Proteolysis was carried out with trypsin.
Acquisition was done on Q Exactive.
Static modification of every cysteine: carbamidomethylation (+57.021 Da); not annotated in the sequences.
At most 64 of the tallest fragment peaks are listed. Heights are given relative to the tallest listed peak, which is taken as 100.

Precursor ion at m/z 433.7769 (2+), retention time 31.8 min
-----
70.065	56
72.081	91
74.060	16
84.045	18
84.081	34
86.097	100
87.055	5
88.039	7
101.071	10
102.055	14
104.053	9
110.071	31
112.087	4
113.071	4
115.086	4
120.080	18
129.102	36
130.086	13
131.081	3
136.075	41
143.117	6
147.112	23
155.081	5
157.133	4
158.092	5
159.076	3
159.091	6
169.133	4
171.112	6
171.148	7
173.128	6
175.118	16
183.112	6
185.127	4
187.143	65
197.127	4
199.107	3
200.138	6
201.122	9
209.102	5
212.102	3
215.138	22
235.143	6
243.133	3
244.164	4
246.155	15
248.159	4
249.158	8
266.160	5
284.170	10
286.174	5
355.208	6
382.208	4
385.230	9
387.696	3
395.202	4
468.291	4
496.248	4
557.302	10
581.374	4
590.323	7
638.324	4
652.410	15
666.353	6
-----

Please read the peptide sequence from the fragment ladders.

The neutral mass is 865.539 Da for the 2+ precursor at m/z 433.7769.

Starting from water plus a proton (19.018), the y series reads from the C-terminus:
y1 147.112: +128.094 = K
y2 284.170: +137.058 = H
y3 355.208: +71.038 = A
y4 468.291: +113.083 = L/I
y5 581.374: +113.083 = L/I
y6 652.410: +71.036 = A
Step from the last y ion to MH+: 214.14 = a gap that may be L/I + T (this step gives no order)

b-ion ladder, read starting at the N-terminus, from a single proton (1.007):
b2 215.138: +214.131 = a gap that may be L/I + T (this step gives no order)
b3 286.174: +71.036 = A

The steps fix [gap 214.131]ALLAHK, where a mass stands for residues that they leave open. Leu and Ile weigh the same, so both are written L.

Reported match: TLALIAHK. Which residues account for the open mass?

214.131 = TL (calculated 214.132)
The peptide's calculated mass is 865.539 Da.

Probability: 99%
Annotation: 147.112 -> y1 | 284.170 -> y2 | 355.208 -> y3 | 468.291 -> y4 | 581.374 -> y5 | 652.410 -> y6 | 215.138 -> b2 | 286.174 -> b3 | 129.102 -> y1-18 | 130.086 -> y1-17 | 266.160 -> y2-18 | 197.127 -> b2-18 | 74.060 -> a1 | 187.143 -> a2 | 84.081 -> imm(K-17) | 86.097 -> imm(L/I) | 110.071 -> imm(H)